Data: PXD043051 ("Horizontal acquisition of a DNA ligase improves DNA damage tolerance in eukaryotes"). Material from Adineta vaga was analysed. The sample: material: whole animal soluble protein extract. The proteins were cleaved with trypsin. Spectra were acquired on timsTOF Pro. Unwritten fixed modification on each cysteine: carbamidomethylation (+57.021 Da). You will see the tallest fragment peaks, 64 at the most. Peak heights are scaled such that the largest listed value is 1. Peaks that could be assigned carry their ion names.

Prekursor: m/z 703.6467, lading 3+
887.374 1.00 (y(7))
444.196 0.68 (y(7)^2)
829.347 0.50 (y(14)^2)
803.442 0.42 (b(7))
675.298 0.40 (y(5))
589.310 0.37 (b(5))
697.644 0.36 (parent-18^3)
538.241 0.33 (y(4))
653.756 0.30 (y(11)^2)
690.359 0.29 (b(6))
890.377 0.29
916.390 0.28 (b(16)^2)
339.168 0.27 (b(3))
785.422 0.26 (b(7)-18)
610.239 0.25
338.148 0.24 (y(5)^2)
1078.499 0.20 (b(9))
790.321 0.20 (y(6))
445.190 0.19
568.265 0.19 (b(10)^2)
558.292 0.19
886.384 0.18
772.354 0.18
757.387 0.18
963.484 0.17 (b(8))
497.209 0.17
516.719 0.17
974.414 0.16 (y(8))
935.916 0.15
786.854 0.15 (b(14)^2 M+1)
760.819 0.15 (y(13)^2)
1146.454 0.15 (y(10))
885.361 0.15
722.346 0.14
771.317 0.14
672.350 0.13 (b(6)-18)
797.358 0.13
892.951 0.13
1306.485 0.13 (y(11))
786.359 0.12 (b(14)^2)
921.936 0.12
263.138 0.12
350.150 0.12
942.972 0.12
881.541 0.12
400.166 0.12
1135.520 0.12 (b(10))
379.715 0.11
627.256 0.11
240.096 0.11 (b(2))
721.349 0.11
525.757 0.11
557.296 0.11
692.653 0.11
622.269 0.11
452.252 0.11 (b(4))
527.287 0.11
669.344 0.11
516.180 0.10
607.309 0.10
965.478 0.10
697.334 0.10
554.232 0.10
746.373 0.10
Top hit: (pyro)-EQVLHTLCDGSPDHMEMK
Est. probability: 75%
Runners-up: other (prob. 25%)
Measured neutral mass: 2107.918 Da